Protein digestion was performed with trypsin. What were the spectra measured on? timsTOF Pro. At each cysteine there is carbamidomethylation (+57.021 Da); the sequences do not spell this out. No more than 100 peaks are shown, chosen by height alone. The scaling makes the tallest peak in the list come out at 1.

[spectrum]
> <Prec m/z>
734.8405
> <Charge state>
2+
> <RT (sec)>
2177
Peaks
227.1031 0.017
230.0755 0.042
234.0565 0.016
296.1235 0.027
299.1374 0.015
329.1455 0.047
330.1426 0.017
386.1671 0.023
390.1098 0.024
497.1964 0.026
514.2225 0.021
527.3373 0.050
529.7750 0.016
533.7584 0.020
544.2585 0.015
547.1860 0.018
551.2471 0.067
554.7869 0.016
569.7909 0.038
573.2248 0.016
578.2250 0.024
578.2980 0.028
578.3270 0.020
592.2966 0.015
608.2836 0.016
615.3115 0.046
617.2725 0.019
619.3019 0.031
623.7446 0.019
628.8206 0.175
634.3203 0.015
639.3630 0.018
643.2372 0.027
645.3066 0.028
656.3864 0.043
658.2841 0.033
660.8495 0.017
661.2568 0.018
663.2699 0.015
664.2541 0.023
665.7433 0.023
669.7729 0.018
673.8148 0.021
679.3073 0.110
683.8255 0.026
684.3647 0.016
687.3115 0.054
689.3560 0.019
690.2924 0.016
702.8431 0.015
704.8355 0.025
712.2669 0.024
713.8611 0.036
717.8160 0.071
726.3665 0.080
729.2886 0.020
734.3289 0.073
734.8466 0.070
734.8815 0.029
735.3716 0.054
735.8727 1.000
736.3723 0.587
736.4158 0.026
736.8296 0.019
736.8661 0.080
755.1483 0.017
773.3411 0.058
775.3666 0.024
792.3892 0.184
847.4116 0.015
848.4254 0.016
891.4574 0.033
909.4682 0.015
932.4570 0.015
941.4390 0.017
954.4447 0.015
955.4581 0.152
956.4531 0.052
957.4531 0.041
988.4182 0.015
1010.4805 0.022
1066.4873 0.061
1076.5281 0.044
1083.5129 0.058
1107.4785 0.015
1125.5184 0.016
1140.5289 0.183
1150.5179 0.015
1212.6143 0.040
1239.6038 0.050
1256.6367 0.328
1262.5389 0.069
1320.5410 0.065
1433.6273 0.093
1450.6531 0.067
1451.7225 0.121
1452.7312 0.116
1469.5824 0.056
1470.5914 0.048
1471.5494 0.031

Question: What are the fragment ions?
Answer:
y6+	792.3892
y9+	1140.5289
y7+	955.4581
y5+	679.3073
y4+	551.2471
y8-NH3+	1066.4873
b7-NH3+	773.3411
y8+	1083.5129
y7+ isotope	956.4531
y10+	1239.6038
b3+	329.1455
y5-CH4SO+	615.3115
b2+	230.0755
y7+ 2nd isotope	957.4531
y7-CH4SO+	891.4574
b5-NH3+	497.1964
y6-NH3+	775.3666
b4+	386.1671
b5+	514.2225
precursor-CH4SO++	702.8431

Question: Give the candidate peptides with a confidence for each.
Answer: DNVGQYLQEM(+15.99)QK, probability 99%